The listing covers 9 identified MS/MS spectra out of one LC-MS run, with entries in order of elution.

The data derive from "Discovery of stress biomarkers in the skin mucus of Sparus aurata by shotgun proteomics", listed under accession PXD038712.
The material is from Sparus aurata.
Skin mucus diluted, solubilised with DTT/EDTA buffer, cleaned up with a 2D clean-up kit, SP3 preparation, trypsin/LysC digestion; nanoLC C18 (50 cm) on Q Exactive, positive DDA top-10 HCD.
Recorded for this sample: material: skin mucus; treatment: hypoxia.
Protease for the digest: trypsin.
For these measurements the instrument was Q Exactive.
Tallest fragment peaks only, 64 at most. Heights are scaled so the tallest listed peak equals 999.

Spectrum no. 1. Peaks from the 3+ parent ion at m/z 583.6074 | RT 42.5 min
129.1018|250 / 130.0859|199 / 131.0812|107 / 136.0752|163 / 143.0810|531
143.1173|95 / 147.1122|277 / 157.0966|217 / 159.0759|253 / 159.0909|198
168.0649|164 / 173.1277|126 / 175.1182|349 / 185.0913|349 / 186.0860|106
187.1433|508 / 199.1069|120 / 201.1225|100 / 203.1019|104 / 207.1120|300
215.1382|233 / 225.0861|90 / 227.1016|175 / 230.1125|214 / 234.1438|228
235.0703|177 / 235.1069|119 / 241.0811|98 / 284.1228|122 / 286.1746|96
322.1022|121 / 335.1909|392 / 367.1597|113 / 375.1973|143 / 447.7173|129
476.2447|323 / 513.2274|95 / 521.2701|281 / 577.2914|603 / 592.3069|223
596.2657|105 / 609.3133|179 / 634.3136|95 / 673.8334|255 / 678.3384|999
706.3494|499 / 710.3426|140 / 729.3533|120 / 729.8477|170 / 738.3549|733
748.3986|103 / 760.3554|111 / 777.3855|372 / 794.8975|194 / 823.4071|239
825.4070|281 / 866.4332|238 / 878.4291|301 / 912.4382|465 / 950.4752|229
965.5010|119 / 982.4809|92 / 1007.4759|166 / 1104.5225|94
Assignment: AASPEGTQETANAWTSK (99%)
Fragment matches:
y1 +K: 147.1122
y2 +S: 234.1438
y3 +T: 335.1909
y4 +W: 521.2701
y5 +A: 592.3069
y6 +N: 706.3494
y7 +A: 777.3855
y8 +T: 878.4291
y9 +E: 1007.4759
y14++: 760.3554
b2 +AA: 143.0810
b3 +S: 230.1125
b6 +PEG: 513.2274
y1-H2O: 129.1018
y1-NH3: 130.0859
b7-H2O: 596.2657
int PEG: 284.1228
immonium W: 159.0909

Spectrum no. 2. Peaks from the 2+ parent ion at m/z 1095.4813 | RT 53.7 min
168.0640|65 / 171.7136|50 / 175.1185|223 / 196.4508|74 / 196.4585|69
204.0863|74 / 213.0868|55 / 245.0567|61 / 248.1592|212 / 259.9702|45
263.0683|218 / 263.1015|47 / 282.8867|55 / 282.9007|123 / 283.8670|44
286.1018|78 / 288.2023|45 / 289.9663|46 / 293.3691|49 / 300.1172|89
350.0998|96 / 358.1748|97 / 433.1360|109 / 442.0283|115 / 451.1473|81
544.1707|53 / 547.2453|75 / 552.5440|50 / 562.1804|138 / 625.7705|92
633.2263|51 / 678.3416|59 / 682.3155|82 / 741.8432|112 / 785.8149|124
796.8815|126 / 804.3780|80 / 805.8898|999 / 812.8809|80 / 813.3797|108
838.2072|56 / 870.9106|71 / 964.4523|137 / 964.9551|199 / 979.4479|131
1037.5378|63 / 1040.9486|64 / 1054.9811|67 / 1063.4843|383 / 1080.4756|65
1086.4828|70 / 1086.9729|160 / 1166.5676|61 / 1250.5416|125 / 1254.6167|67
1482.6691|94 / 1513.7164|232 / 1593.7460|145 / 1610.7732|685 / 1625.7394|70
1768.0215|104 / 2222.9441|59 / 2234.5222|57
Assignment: M(+15.99)DSTEPPYSENRYNEITK (90%)
Fragment matches:
y2 +TK: 248.1592
y8: 1037.5378
y9 +E: 1166.5676
y12 +PYS: 1513.7164
y13 +P: 1610.7732
y13++: 805.8898
y16++ +STE: 964.4523
b2 +M(+15.99)D: 263.0683
b3 +S: 350.0998
b4 +T: 451.1473
y13-NH3: 1593.7460
y13-H2O++: 796.8815
b2-H2O: 245.0567
b3-CH4SO: 286.1018
b4-H2O: 433.1360
b5-H2O: 562.1804
prec-CH4SO++: 1063.4843
prec-H2O++: 1086.4828
prec-NH3++: 1086.9729
int PPY: 358.1748
y16++ iso1: 964.9551

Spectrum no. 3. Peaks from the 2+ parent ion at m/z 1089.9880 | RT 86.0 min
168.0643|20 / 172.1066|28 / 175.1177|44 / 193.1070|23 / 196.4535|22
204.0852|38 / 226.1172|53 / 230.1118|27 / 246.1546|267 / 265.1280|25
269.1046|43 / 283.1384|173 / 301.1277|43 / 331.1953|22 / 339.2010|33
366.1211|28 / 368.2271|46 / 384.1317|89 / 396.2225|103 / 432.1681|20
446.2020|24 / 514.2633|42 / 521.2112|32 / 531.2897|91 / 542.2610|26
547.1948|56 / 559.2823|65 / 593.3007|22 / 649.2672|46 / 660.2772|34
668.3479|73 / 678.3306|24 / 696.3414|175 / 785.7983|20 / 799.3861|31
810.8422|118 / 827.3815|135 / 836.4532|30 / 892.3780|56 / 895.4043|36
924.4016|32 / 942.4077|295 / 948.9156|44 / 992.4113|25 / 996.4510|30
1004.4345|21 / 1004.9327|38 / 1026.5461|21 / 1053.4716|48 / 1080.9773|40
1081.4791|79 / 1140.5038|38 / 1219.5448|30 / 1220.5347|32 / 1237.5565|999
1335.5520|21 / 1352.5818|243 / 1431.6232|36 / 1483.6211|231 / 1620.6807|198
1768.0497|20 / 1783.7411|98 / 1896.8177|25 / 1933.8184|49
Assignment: GPQLYHMDPSGTFVQC(+57.02)DAR (99%)
Fragment matches:
y1 +R: 175.1177
y2 +A: 246.1546
y4 +C(+57.02)D: 521.2112
y5 +Q: 649.2672
y7 +FV: 895.4043
y8 +T: 996.4510
y9 +G: 1053.4716
y10 +S: 1140.5038
y11 +P: 1237.5565
y12 +D: 1352.5818
y13 +M: 1483.6211
y14 +H: 1620.6807
y14++: 810.8422
y15 +Y: 1783.7411
y15++: 892.3780
y16 +L: 1896.8177
y16++: 948.9156
b3 +GPQ: 283.1384
b4 +L: 396.2225
b5 +Y: 559.2823
b6 +H: 696.3414
b7 +M: 827.3815
b8 +D: 942.4077
b13: 1431.6232
b17: 1933.8184
y11-H2O: 1219.5448
y11-NH3: 1220.5347
y12-NH3: 1335.5520
y17-NH3++: 1004.4345
b3-H2O: 265.1280
b5-NH3: 542.2610
b6-H2O: 678.3306
b8-H2O: 924.4016
a4: 368.2271
a5: 531.2897
a6: 668.3479
a7: 799.3861
prec-H2O++: 1080.9773
int PQ: 226.1172
int HM: 269.1046
int YH: 301.1277
int PQL: 339.2010
int HMD: 384.1317
int YHM: 432.1681
int YHMD: 547.1948
y17-NH3++ iso1: 1004.9327
prec-H2O++ iso1: 1081.4791

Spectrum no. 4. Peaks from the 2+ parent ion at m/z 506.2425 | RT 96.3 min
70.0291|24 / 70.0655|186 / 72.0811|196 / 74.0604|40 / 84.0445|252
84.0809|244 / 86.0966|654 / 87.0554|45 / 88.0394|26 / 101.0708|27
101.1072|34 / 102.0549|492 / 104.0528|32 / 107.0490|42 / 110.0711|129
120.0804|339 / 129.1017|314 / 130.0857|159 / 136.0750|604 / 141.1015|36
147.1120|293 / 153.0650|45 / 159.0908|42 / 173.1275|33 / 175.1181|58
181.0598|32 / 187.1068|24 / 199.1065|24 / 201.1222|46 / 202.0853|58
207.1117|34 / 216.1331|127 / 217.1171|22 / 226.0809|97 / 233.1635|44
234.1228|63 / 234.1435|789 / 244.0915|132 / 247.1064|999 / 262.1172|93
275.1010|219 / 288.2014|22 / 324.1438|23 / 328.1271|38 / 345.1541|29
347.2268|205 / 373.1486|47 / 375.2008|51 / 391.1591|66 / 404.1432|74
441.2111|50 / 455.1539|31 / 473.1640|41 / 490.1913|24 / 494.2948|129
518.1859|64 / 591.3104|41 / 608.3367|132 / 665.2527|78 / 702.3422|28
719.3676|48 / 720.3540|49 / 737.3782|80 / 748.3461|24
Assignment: (-17.03)-QYENFISK (99%)
Fragment matches:
y1 +K: 147.1120
y2 +S: 234.1435
y3 +I: 347.2268
y4 +F: 494.2948
y5 +N: 608.3367
y6 +E: 737.3782
b2 +(-17.03)-QY: 275.1010
b3 +E: 404.1432
b4 +N: 518.1859
b5 +F: 665.2527
y1-H2O: 129.1017
y1-NH3: 130.0857
y2-H2O: 216.1331
y2-NH3: 217.1171
y5-NH3: 591.3104
y6-H2O: 719.3676
y6-NH3: 720.3540
a1: 84.0445
a2: 247.1064
a4: 490.1913
int IS-CO: 173.1275
int IS: 201.1222
int EN-H2O: 226.0809
int NF-CO: 234.1228
int EN: 244.0915
int NF: 262.1172
int ENF-H2O: 373.1486
int NFI: 375.2008
int ENF: 391.1591
immonium K-NH3: 84.0809
immonium L/I: 86.0966
immonium N: 87.0554
immonium Q: 101.0708
immonium K: 101.1072
immonium E: 102.0549
immonium F: 120.0804
immonium Y: 136.0750

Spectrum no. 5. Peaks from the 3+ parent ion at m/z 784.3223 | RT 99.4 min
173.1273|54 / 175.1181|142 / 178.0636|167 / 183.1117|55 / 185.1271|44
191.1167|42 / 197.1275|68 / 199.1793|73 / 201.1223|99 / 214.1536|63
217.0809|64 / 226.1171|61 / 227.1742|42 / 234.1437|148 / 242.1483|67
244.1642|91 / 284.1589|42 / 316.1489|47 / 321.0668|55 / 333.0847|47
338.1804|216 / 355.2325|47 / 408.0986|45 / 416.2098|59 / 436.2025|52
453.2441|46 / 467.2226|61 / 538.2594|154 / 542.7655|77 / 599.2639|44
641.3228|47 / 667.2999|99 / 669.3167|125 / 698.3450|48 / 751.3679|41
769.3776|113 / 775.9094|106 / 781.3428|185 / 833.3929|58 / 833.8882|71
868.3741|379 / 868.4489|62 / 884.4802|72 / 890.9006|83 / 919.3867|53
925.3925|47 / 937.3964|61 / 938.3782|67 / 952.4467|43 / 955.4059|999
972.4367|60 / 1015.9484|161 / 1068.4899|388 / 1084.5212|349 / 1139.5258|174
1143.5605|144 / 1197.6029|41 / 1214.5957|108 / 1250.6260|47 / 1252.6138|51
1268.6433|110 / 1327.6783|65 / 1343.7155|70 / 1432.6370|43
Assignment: C(+57.02)C(+57.02)SYDGDADRIIYYYSDSK (90%)
Fragment matches:
y2 +SK: 234.1437
y4 +SD: 436.2025
y5 +Y: 599.2639
y7 +YY: 925.3925
y14++: 833.3929
y15++ +D: 890.9006
y16++ +Y: 972.4367
y17++ +S: 1015.9484
b2 +C(+57.02)C(+57.02): 321.0668
b3 +S: 408.0986
y14++ iso1: 833.8882

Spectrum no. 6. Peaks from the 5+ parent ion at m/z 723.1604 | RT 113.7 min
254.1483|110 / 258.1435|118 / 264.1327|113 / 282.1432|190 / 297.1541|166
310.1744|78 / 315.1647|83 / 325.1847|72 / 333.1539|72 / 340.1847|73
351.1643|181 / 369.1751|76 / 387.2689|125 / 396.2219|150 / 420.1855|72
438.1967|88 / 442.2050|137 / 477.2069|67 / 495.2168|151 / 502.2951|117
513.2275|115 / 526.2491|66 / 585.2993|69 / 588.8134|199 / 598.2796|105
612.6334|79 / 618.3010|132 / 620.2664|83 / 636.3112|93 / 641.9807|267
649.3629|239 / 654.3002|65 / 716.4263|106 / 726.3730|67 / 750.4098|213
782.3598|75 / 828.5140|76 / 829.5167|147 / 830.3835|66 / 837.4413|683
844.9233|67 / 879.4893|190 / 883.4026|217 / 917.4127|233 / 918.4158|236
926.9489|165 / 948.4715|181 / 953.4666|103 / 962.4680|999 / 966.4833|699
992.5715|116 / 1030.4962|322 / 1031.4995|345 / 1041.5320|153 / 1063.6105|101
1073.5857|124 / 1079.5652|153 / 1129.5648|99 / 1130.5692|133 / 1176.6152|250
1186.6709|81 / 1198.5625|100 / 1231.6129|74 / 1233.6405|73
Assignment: KMEQHGATPAFKPPSSSAAPPSSSGPIESTFDVIR (90%)
Fragment matches:
y3 +VIR: 387.2689
y4 +D: 502.2951
y5 +F: 649.3629
y5++: 325.1847
y6 +T: 750.4098
y7 +S: 837.4413
y8 +E: 966.4833
y9 +I: 1079.5652
y10 +P: 1176.6152
y10++: 588.8134
y11 +G: 1233.6405
y16++: 844.9233
b5: 654.3002
b7 +GA: 782.3598
b8 +T: 883.4026
b8++: 442.2050
b10++ +PA: 526.2491
b11 +F: 1198.5625
b18++: 926.9489
b18+++: 618.3010
b19++ +A: 962.4680
b19+++: 641.9807
y8-H2O: 948.4715
b19-H2O++: 953.4666
int PPS-H2O: 264.1327
int PPS: 282.1432
int PIE: 340.1847
int PPSS: 369.1751
int PPSSSG: 513.2275
Apparently also in the isolation window: AAATVLSNMFQYK/2 at m/z 722.37, with y2 310.1744, b4 315.1647, y4 585.2993, y6 830.3835, y7 917.4127, y8 1030.4962, y9 1129.5648

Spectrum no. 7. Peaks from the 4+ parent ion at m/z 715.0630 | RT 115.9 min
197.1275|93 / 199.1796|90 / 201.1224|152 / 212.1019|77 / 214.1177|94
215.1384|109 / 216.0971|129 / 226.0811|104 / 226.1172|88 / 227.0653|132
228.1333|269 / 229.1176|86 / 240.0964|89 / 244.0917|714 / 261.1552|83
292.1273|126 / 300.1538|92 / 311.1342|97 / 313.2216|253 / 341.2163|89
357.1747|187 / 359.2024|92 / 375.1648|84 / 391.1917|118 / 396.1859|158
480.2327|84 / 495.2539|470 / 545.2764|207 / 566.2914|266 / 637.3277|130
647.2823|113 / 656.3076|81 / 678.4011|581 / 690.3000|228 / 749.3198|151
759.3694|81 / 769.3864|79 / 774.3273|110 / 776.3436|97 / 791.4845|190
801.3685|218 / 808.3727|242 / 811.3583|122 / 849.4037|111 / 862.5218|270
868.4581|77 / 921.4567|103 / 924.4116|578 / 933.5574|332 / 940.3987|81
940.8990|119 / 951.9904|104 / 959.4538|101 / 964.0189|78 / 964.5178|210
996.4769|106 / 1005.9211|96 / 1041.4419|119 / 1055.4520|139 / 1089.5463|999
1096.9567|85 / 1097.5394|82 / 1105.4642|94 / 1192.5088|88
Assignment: DQLYQQAMEEAAWTHMPHPSDSER (99%)
Fragment matches:
y3 +SER: 391.1917
y6 +PSD: 690.3000
y8 +PH: 924.4116
y9 +M: 1055.4520
y10 +H: 1192.5088
y11++ +T: 647.2823
y14++ +AAW: 811.3583
y16++ +EE: 940.3987
y17++ +M: 1005.9211
y18++ +A: 1041.4419
y19++ +Q: 1105.4642
b2 +DQ: 244.0917
b3 +L: 357.1747
y19-NH3++: 1096.9567
b2-H2O: 226.0811
b2-NH3: 227.0653
a2: 216.0971
y16++ iso1: 940.8990
Apparently also in the isolation window: AVGIPAIGFSPMNR/2 at m/z 715.38, with b3 228.1333, b4 341.2163, y7 808.3727, y8 921.4567, y10 1089.5463

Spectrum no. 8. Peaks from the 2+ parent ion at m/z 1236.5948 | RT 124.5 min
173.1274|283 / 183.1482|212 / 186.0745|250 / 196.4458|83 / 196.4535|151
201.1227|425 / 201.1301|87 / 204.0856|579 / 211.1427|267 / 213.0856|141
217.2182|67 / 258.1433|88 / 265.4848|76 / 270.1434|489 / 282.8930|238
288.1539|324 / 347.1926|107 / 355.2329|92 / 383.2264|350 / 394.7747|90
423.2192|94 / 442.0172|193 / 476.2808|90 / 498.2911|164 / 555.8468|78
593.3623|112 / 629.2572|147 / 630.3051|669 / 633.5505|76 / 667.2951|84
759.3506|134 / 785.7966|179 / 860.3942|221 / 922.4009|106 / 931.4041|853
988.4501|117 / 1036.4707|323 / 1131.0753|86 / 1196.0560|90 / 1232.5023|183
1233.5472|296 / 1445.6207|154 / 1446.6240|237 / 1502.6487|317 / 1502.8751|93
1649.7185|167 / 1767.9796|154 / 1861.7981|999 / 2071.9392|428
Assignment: TVSLPLPDFGPDSSAQTEPDAAEK (99%)
Fragment matches:
y3 +AEK: 347.1926
y6 +PDA: 630.3051
y7 +E: 759.3506
y8 +T: 860.3942
y9 +Q: 988.4501
y12 +SSA: 1233.5472
y14 +PD: 1445.6207
y15 +G: 1502.6487
y16 +F: 1649.7185
y18 +PD: 1861.7981
y18++: 931.4041
y20 +PL: 2071.9392
y20++: 1036.4707
b2 +TV: 201.1227
b3 +S: 288.1539
b5 +LP: 498.2911
y2-H2O: 258.1433
y18-H2O++: 922.4009
b3-H2O: 270.1434
b4-H2O: 383.2264
b6-H2O: 593.3623
a2: 173.1274
int LP-CO: 183.1482
int LP: 211.1427
int PD: 213.0856
int PLPD: 423.2192
int PDFGPD: 629.2572
y14 iso1: 1446.6240

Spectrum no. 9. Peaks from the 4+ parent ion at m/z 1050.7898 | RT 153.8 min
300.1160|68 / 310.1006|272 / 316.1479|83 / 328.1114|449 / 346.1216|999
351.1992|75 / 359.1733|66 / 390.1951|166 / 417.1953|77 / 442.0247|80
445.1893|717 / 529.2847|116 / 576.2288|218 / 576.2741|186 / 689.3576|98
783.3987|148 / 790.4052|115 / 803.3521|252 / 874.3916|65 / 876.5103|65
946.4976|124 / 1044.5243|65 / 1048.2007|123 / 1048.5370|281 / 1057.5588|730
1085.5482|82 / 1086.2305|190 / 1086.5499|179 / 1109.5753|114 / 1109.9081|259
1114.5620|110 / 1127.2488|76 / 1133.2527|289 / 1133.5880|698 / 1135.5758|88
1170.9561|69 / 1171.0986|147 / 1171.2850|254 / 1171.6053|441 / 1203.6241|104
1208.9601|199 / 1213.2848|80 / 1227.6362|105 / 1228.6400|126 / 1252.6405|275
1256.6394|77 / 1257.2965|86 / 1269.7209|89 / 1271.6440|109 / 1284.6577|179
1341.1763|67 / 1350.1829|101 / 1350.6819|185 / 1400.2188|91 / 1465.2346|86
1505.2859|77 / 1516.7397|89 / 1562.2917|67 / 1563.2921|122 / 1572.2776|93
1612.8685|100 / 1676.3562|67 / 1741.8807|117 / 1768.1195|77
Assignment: (+42.01)-SSEVMNIAALGRPFTLGMLYDAHRDELIPGLTLWDQK (90%)
Fragment matches:
y3 +DQK: 390.1951
y4 +W: 576.2741
y5 +L: 689.3576
y6 +T: 790.4052
y9 +PGL: 1057.5588
y9++: 529.2847
y16++: 946.4976
y18++ +YD: 1085.5482
y25++: 1465.2346
y27+++ +GR: 1048.2007
y29+++ +AL: 1109.5753
y30+++ +A: 1133.2527
y31+++ +I: 1170.9561
y33+++ +MN: 1252.6405
b3 +(+42.01)-SSE: 346.1216
b4 +V: 445.1893
b5 +M: 576.2288
b7 +NI: 803.3521
b8 +A: 874.3916
b12: 1271.6440
b28++: 1572.2776
b33+++: 1208.9601
b3-H2O: 328.1114
b13-H2O: 1350.6819
a4: 417.1953
int SEV: 316.1479
int MNI: 359.1733
y27+++ iso1: 1048.5370
y29+++ iso1: 1109.9081
y30+++ iso1: 1133.5880
y31+++ iso1: 1171.2850